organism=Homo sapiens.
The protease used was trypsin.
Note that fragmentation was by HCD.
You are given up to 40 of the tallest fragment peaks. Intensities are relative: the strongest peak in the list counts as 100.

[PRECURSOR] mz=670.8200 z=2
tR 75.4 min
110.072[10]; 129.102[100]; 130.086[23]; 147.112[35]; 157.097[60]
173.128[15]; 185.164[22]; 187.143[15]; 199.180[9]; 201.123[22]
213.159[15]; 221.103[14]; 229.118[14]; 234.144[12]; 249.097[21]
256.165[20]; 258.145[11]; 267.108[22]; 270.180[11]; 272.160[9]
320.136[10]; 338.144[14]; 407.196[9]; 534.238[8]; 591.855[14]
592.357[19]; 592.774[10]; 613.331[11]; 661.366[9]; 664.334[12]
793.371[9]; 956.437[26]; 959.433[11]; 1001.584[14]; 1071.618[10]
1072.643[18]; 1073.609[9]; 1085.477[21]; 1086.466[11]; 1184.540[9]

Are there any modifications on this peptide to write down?
Yes. Reportable: carbamylation on the N-terminus.

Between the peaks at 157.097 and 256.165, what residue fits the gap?
With a residue mass of 99.068, valine (V) matches the gap of 99.068.

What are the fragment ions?
129.102: a1
130.086: y1-NH3
147.112: y1
157.097: b1
201.123: internal VE-CO
229.118: internal VE
256.165: b2
258.145: y2-H2O
407.196: y3
534.238: y8-H2O^2+
592.774: y9^2+
664.334: y5
793.371: y6
956.437: y7
1085.477: y8
1184.540: y9

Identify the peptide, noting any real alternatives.
[Carbamyl]-IVEYEKEMEK
Assignment confidence: strong